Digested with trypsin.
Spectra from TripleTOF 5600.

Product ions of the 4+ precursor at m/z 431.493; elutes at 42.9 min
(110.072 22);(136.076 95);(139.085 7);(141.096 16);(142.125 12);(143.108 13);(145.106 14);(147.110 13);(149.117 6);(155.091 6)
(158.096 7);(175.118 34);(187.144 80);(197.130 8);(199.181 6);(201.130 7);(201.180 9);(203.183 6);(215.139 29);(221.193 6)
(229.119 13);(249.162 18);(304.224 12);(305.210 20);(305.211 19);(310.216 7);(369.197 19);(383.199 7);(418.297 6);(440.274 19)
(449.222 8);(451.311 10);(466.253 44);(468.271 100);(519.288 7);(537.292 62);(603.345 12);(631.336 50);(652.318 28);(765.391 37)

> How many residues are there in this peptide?
Residues: 12.

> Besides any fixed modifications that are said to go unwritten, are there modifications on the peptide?
Yes, the peptide is modified: an iTRAQ 8-plex tag on the N-terminus.

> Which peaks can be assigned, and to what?
imm(H) = 110.072, imm(Y) = 136.076, y1 = 175.118, int IT-CO = 187.144, int IT-H2O = 197.130, int IT = 215.139, int ID = 229.119, tag ion = 305.211, y3 = 369.197, y7 2+ = 383.199, a1 = 440.274, y4-NH3 = 449.222, y4 = 466.253, b1 = 468.271, y5 = 537.292, a2 = 603.345, b2 = 631.336, y6 = 652.318, y7 = 765.391

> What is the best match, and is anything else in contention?
  [iTRAQ8plex]-YYITIIDAPGHR (prob. 0.99)

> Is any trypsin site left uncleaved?
No missed cleavages.

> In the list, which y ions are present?
y1, y3, y4, y5, y6 and y7.